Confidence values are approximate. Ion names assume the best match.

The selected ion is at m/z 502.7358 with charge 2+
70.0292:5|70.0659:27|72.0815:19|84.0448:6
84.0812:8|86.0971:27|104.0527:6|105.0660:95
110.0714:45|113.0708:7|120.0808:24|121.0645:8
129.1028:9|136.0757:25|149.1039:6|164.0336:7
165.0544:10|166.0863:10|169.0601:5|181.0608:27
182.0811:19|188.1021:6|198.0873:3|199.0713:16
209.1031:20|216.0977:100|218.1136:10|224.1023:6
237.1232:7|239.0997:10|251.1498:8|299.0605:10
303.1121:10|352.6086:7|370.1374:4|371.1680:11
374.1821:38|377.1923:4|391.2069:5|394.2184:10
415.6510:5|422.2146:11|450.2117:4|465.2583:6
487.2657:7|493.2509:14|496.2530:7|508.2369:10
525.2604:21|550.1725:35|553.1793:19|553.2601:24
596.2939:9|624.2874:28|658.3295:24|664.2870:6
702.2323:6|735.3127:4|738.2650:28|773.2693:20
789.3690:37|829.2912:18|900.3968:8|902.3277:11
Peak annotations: 166.0863 = y1 | 237.1232 = y2 | 374.1821 = y3 | 487.2657 = y4 | 658.3295 = y6 | 789.3690 = y7 | 216.0977 = b2 | 900.3968 = y8-NH3 | 198.0873 = b2-H2O | 199.0713 = b2-NH3 | 188.1021 = a2 | 303.1121 = int MGN | 422.2146 = int GNLH | 84.0448 = Q-NH3 immonium | 86.0971 = L/I immonium | 104.0527 = M immonium | 110.0714 = H immonium | 120.0808 = F immonium
First choice: SQMGNLHAF
Match confidence: 99%
Other contenders: none found
Calculated monoisotopic mass: 1003.4546 Da; Precursor error: +2.5 ppm; Matched intensity: 37%; Cleavages seen: 6 of 8; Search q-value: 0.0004; Source protein: Protein lin-9 homolog (LIN9, Q5TKA1); Taxon: Homo sapiens; Observed mass: 1003.457 Da; Order not fixed by the main ion series: S1-Q2, G4-N5

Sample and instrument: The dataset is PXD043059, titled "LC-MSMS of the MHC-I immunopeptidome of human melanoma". The origin of the sample is Homo sapiens. Recorded for this sample: extract: MHC class I immunoprecipitated peptides. The workflow contained no protease digestion step. Source instrument: orbitrap.